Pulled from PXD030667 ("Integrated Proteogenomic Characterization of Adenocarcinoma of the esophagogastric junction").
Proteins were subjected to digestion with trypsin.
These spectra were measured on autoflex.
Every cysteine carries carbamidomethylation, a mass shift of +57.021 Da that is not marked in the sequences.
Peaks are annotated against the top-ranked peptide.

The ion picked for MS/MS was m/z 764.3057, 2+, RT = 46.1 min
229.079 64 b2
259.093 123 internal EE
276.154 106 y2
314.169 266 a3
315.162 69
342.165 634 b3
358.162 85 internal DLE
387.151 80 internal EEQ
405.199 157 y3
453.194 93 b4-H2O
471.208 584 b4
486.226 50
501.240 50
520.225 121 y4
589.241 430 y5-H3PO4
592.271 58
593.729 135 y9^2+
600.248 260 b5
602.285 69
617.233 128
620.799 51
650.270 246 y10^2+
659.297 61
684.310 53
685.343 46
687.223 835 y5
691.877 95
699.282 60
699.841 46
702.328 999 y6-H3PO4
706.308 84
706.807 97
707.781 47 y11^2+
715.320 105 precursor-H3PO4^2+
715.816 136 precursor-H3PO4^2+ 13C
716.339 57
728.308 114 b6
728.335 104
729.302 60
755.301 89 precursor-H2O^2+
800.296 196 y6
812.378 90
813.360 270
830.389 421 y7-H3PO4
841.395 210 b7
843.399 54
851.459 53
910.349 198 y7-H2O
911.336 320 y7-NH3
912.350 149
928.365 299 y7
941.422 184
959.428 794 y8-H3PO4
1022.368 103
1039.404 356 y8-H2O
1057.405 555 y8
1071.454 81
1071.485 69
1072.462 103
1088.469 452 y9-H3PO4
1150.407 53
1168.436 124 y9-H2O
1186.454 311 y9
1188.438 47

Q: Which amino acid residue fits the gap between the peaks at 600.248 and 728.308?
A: The separation is 128.060, consistent with glutamine (Q) at residue mass 128.059.

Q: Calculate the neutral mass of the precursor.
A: First m/z − 1.00728, then × 2: 1526.597 Da.

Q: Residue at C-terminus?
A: K, that is, lysine.

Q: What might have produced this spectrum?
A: [+42.0106]-ADLEEQLS[+79.9663]DEEK, 99%

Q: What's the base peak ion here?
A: Ion y6-H3PO4 is the peak at m/z 702.328: the last 6 residues (LSDEEK), charge 1+ after loss of phosphoric acid.

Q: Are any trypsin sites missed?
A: No missed cleavages.

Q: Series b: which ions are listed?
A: b2, b3, b4, b5, b6 and b7.

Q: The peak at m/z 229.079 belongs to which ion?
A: m/z 229.079 corresponds to b2, i.e. the first 2 residues (AD), charge 1+.